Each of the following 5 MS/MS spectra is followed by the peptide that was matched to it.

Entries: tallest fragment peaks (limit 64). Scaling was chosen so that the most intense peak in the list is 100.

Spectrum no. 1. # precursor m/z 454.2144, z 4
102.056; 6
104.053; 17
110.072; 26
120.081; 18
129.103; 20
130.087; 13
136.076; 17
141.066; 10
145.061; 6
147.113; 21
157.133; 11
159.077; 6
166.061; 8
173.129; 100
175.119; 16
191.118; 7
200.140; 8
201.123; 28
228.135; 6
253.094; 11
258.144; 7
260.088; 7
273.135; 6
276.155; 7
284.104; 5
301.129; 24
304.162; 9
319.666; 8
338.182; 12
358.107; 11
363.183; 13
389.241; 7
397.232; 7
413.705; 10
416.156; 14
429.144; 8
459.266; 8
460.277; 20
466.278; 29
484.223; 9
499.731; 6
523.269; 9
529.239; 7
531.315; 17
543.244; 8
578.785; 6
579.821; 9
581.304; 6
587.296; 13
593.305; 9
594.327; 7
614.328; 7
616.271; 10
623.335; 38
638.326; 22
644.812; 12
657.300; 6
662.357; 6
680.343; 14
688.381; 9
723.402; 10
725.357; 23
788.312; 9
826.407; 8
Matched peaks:
| m/z | ion |
|---|---|
| 147.11 | y1 +K |
| 466.28 | y3 +YR |
| 581.30 | y4 +D |
| 638.33 | y5 +G |
| 319.67 | y5++ |
| 725.36 | y6 +S |
| 363.18 | y6++ |
| 826.41 | y7 +T |
| 413.71 | y7++ |
| 499.73 | y9++ +GD |
| 543.24 | y10++ +S |
| 657.30 | y12++ +DI |
| 484.22 | y13+++ +H |
| 201.12 | b2 +SL |
| 616.27 | b5 +YHD |
| 129.10 | y1-H2O |
| 130.09 | y1-NH3 |
| 173.13 | a2 |
| 145.06 | int. SG |
| 253.09 | int. HD |
| 258.14 | int. ISG |
| 260.09 | int. SGD |
| 273.14 | int. YH-CO |
| 301.13 | int. YH |
| 416.16 | int. YHD |
| 529.24 | int. LYHD |
| 110.07 | H immonium |
| 136.08 | Y immonium |
Candidate: SLYHDISGDTSGDYRK, probability 0.99
Modified residues: none
Bonds covered: 12 of 15
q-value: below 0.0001
Observed mass: 1812.828 Da

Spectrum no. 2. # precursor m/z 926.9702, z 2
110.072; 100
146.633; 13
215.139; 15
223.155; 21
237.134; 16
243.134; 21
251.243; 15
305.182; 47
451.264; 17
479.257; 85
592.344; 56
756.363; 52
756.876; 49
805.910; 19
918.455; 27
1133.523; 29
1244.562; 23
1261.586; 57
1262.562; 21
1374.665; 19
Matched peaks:
| m/z | ion |
|---|---|
| 305.18 | y3 +GTK |
| 1133.52 | y11 |
| 1261.59 | y12 +Q |
| 1374.67 | y13 +I |
| 756.36 | y14++ +H |
| 805.91 | y15++ +V |
| 243.13 | b2 +EI |
| 479.26 | b4 +VH |
| 592.34 | b5 +I |
| 1244.56 | y12-NH3 |
| 215.14 | a2 |
| 451.26 | a4 |
| 918.46 | precursor-NH3++ |
| 237.13 | int. VH |
| 110.07 | H immonium |
Candidate: EIVHIQAGQC(cam)GNQIGTK, probability 0.90
Modified residues: carbamidomethylation on C10
Bonds covered: 6 of 16
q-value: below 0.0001
Observed mass: 1851.926 Da

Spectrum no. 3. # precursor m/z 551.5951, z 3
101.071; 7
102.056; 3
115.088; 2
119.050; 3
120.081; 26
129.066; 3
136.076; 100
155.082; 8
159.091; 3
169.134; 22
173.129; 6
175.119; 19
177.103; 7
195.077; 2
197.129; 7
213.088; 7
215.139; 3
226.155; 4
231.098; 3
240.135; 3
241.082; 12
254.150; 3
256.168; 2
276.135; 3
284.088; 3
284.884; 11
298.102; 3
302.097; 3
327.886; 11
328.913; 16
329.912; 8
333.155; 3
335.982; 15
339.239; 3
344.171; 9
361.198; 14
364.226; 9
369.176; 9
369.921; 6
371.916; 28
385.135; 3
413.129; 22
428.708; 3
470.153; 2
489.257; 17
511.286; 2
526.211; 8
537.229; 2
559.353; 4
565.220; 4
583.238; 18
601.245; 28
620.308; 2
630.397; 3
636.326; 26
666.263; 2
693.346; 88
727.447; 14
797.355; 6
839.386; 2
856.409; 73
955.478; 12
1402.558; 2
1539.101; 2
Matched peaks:
| m/z | ion |
|---|---|
| 175.12 | y1 +R |
| 361.20 | y2 +W |
| 489.26 | y3 +Q |
| 636.33 | y4 +F |
| 693.35 | y5 +G |
| 856.41 | y6 +Y |
| 428.71 | y6++ |
| 955.48 | y7 +V |
| 601.25 | b6 |
| 344.17 | y2-NH3 |
| 839.39 | y6-NH3 |
| 241.08 | b2-H2O |
| 298.10 | b3-H2O |
| 413.13 | b4-H2O |
| 526.21 | b5-H2O |
| 583.24 | b6-H2O |
| 102.06 | a1 |
| 231.10 | a2 |
| 155.08 | int. GP |
| 169.13 | int. PV-CO |
| 197.13 | int. PV |
| 254.15 | int. GPV |
| 276.14 | int. FQ |
| 284.09 | int. EGD-H2O |
| 302.10 | int. EGD |
| 333.16 | int. GFQ |
| 101.07 | Q immonium |
| 120.08 | F immonium |
| 136.08 | Y immonium |
| 159.09 | W immonium |
Candidate: EEGDLGPVYGFQWR, probability 0.99
Modified residues: none
Bonds covered: 8 of 13
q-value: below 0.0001
Observed mass: 1651.763 Da

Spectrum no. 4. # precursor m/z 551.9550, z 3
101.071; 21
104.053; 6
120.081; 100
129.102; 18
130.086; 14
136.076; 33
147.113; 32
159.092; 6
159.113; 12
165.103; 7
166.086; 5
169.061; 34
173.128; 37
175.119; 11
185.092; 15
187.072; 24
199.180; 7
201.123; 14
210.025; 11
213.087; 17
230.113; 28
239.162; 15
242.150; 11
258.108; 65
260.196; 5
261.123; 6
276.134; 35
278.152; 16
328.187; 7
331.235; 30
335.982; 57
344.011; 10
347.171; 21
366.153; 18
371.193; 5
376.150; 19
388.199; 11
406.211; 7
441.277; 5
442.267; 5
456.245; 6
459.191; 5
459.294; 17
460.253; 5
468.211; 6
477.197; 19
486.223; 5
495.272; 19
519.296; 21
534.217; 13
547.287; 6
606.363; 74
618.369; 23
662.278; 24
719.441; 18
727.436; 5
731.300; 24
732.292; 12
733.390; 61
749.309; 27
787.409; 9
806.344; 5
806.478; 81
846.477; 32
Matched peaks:
| m/z | ion |
|---|---|
| 147.11 | y1 +K |
| 260.20 | y2 +L |
| 331.24 | y3 +A |
| 459.29 | y4 +Q |
| 606.36 | y5 +F |
| 719.44 | y6 +L |
| 806.48 | y7 +S |
| 213.09 | b2 +DP |
| 376.15 | b3 +Y |
| 477.20 | b4 +T |
| 534.22 | b5 +G |
| 662.28 | b6 +Q |
| 749.31 | b7 +S |
| 129.10 | y1-H2O |
| 130.09 | y1-NH3 |
| 442.27 | y4-NH3 |
| 459.19 | b4-H2O |
| 731.30 | b7-H2O |
| 732.29 | b7-NH3 |
| 185.09 | a2 |
| 173.13 | int. SL-CO |
| 201.12 | int. SL |
| 261.12 | int. PY |
| 276.13 | int. FQ |
| 347.17 | int. FQA |
| 460.25 | int. LFQA |
| 101.07 | Q immonium |
| 120.08 | F immonium |
| 136.08 | Y immonium |
Candidate: DPYTGQSVSLFQALK, probability 0.99
Modified residues: none
Bonds covered: 13 of 14
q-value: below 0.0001
Observed mass: 1652.843 Da

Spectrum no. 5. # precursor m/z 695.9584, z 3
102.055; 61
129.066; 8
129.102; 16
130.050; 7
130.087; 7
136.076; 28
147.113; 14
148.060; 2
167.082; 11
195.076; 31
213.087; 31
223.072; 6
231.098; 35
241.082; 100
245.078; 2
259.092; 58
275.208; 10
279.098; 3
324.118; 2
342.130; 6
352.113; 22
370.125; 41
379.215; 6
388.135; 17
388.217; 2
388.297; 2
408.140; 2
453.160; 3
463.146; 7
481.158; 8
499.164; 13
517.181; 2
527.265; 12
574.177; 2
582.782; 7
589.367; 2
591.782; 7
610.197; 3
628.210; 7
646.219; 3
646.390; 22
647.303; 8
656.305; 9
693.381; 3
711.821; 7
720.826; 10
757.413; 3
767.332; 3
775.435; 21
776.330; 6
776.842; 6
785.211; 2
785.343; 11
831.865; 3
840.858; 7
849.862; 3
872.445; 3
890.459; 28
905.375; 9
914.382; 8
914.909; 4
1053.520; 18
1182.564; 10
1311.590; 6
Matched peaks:
| m/z | ion |
|---|---|
| 147.11 | y1 +K |
| 275.21 | y2 +K |
| 388.30 | y3 +L |
| 589.37 | y5 +SN |
| 646.39 | y6 +G |
| 775.44 | y7 +E |
| 388.22 | y7++ |
| 890.46 | y8 +D |
| 1053.52 | y9 +Y |
| 527.27 | y9++ |
| 1182.56 | y10 +E |
| 591.78 | y10++ |
| 1311.59 | y11 +E |
| 656.31 | y11++ |
| 720.83 | y12++ +E |
| 785.34 | y13++ +E |
| 849.86 | y14++ +E |
| 914.38 | y15++ +E |
| 259.09 | b2 +EE |
| 388.14 | b3 +E |
| 517.18 | b4 +E |
| 646.22 | b5 +E |
| 129.10 | y1-H2O |
| 130.09 | y1-NH3 |
| 757.41 | y7-H2O |
| 379.22 | y7-H2O++ |
| 872.45 | y8-H2O |
| 582.78 | y10-H2O++ |
| 647.30 | y11-H2O++ |
| 711.82 | y12-H2O++ |
| 776.33 | y13-H2O++ |
| 776.84 | y13-NH3++ |
| 840.86 | y14-H2O++ |
| 905.38 | y15-H2O++ |
| 241.08 | b2-H2O |
| 370.13 | b3-H2O |
| 499.16 | b4-H2O |
| 628.21 | b5-H2O |
| 102.06 | a1 |
| 231.10 | a2 |
| 245.08 | int. DE |
| 279.10 | int. YD |
| 408.14 | int. EYD |
| 136.08 | Y immonium |
Candidate: EEEEEEEEYDEGSNLKK, probability 0.99
Modified residues: none
Bonds covered: 14 of 16
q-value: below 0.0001
Observed mass: 2084.853 Da

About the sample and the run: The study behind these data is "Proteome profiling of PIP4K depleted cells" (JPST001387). Origin (species): Homo sapiens. Protease: trypsin. Note that the instrument was Q Exactive.